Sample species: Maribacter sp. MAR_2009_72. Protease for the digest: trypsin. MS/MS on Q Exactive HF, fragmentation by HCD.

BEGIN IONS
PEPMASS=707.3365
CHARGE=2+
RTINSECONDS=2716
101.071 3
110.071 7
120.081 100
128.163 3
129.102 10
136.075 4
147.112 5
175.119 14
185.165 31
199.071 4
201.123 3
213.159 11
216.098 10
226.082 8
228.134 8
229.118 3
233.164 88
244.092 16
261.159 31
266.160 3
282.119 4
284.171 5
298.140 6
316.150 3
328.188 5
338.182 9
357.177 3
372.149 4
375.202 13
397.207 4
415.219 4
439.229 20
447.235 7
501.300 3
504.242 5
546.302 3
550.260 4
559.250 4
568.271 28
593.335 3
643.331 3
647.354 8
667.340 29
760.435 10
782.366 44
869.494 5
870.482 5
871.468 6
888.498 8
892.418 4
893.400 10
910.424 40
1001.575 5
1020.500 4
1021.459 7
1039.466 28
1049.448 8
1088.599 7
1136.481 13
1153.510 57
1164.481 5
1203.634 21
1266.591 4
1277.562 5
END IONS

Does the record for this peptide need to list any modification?
None to report.

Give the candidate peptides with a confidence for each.
FLNEQDVETYR
Match confidence: almost certain
Next best: none

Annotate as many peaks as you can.
101.071 [imm(Q)]; 120.081 [imm(F)]; 136.075 [imm(Y)]; 175.119 [y1]; 201.123 [internal VE-CO]; 216.098 [internal NE-CO]; 226.082 [internal NE-H2O]; 228.134 [internal LN]; 229.118 [internal VE]; 233.164 [a2]; 244.092 [internal NE]; 261.159 [b2]; 338.182 [y2]; 357.177 [internal LNE]; 372.149 [internal NEQ]; 375.202 [b3]; 439.229 [y3]; 504.242 [b4]; 550.260 [y4-H2O]; 568.271 [y4]; 667.340 [y5]; 782.366 [y6]; 892.418 [y7-H2O]; 893.400 [y7-NH3]; 910.424 [y7]; 1021.459 [y8-H2O]; 1039.466 [y8]; 1136.481 [y9-NH3]; 1153.510 [y9]; 1266.591 [y10]

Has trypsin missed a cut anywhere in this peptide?
None were missed.